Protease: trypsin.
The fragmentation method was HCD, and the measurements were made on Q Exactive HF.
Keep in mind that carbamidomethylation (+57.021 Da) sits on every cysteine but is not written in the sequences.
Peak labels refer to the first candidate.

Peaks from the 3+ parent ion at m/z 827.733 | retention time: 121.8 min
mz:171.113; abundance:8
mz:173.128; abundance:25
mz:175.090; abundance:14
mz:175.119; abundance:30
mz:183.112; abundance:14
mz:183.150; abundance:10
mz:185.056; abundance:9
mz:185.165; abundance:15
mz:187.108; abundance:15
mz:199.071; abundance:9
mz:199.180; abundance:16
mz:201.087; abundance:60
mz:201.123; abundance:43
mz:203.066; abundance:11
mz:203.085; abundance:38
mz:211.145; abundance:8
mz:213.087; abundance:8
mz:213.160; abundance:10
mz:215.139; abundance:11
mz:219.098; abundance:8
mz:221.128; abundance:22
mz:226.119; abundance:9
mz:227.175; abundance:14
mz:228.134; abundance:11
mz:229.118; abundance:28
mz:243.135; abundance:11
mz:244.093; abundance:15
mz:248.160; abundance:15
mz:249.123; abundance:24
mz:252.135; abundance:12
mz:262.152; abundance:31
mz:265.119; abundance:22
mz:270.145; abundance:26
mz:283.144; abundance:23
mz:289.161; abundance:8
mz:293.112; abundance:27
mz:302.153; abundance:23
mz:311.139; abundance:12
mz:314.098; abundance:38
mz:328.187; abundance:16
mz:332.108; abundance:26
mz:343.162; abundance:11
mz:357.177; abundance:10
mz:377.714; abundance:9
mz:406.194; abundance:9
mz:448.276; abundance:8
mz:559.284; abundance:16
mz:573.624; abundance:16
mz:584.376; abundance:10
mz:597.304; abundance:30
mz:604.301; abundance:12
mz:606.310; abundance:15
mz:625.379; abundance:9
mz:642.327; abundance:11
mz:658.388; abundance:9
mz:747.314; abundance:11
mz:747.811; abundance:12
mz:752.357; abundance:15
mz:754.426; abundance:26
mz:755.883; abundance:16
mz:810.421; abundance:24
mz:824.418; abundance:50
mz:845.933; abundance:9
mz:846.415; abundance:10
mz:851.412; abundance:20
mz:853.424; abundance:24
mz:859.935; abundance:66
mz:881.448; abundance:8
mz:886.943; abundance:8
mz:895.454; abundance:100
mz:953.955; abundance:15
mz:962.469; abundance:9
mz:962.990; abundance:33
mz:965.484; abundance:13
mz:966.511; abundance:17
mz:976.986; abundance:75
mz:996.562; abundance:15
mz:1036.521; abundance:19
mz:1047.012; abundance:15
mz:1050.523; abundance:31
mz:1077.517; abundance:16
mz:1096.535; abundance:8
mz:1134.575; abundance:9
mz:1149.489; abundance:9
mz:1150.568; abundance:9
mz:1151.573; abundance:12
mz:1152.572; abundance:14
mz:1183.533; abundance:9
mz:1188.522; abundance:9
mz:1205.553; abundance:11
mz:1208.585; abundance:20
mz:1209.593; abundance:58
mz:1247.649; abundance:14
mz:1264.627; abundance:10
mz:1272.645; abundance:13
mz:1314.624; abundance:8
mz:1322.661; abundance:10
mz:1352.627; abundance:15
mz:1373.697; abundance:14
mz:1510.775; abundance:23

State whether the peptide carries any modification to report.
None to report.

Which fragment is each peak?
895.45: b15^2
976.99: b16^2
859.94: b14^2
201.09: y2-H2O
824.42: b13^2
1050.52: b17^2
754.43: b6
1510.78: b12
851.41: b14-NH3^2
755.88: b12^2
996.56: b8
1373.70: b11
1272.65: b10
377.71: b6^2
625.38: b5
886.94: b15-NH3^2
219.10: y2

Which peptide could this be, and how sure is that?
* RLLNQELEFETHHAAYFYEA [0.99]